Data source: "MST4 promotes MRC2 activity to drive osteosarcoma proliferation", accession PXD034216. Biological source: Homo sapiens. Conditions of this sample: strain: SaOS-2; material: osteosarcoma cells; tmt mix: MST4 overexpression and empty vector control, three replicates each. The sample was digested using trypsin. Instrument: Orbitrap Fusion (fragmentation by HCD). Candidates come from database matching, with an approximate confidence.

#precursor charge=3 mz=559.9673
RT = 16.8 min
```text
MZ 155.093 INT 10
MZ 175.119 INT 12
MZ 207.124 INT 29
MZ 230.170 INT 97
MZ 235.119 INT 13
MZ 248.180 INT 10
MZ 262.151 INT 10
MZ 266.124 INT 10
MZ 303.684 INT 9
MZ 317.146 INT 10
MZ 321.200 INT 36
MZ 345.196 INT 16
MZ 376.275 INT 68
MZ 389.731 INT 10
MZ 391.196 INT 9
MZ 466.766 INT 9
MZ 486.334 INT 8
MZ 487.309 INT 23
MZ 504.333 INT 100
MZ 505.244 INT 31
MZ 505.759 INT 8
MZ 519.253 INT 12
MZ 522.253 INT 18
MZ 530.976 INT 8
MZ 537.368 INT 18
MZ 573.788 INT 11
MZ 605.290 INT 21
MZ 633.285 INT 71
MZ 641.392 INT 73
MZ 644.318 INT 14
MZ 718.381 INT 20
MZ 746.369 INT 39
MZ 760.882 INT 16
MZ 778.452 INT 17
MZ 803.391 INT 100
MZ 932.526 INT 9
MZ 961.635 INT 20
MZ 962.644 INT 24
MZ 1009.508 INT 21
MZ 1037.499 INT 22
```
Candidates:
  [+229.1629]-DC[+57.0215]QLGPHHQK[+229.1629] (0.99)
Mods: a TMT 6/10/11-plex tag on the N-terminus, carbamidomethylation on C2 and a TMT 6/10/11-plex tag on K10; Theoretical neutral mass: 1676.8823 Da; Matched intensity: 75%; Bonds covered: 8 of 9; Residues whose order the peaks leave open: C2-Q3
Annotation: 803.391 (b5), 504.333 (y2), 230.170 (cleaved tag), 641.392 (y3), 633.285 (b3), 376.275 (y1), 746.369 (b4), 321.200 (y3++), 207.124 (internal-PH-CO), 487.309 (y2-NH3), 1037.499 (b7), 1009.508 (a7), 605.290 (a3), 778.452 (y4), 345.196 (b1), 235.119 (internal-PH), 519.253 (b7++), 266.124 (internal-HQ), 389.731 (y4++), 466.766 (y6++), 932.526 (y6)